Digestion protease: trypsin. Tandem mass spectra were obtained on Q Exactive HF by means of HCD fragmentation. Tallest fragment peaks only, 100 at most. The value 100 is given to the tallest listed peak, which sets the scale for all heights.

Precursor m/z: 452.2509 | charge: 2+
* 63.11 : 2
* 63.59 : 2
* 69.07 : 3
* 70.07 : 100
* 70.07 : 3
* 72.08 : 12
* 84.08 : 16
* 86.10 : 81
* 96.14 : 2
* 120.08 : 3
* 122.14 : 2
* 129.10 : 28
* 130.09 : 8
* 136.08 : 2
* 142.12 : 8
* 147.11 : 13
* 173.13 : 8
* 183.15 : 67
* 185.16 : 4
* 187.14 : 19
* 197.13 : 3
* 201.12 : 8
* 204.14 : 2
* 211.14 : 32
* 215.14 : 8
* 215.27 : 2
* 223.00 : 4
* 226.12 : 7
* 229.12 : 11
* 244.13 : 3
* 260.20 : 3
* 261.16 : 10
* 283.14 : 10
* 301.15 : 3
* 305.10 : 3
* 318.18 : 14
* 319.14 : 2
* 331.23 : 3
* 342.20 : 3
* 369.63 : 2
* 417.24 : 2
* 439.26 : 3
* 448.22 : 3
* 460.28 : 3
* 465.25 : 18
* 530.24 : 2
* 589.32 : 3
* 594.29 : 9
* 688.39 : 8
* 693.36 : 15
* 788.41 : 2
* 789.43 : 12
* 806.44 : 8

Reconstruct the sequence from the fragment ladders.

The precursor is at m/z 452.2509, its charge is 2+, and its neutral mass is 902.487 Da.

y series from the C-terminal end, starting value H2O + H+ (19.018):
y1 147.11: +128.09 = K
y2 261.16: +114.05 = N
y3 318.18: +57.02 = G
y4 465.25: +147.07 = F
y5 594.29: +129.04 = E
y6 693.36: +99.07 = V
y7 806.44: +113.08 = L/I
Remaining mass between the last y ion and MH+: 97.05 = P

b series | from N-terminus | start H+ (1.007):
b2 211.14: +210.13 = a gap that may be L/I + P (this step gives no order)
b4 439.26: +228.12 = a gap that may be D + L/I, or E + V (this step gives no order)

The spectrum is assigned to PLVEFGNK, calculated mass 902.486 Da. Caveat: nothing in these steps tells L from I.

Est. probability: 0.99
Marked peaks:
147.11	y1
261.16	y2
318.18	y3
465.25	y4
594.29	y5
693.36	y6
806.44	y7
211.14	b2
439.26	b4
129.10	y1-H2O
130.09	y1-NH3
244.13	y2-NH3
301.15	y3-NH3
448.22	y4-NH3
183.15	a2
201.12	int. VE-CO
229.12	int. VE
319.14	int. FGN
342.20	int. LVE
70.07	imm. P
72.08	imm. V
84.08	imm. K-NH3
86.10	imm. L/I
120.08	imm. F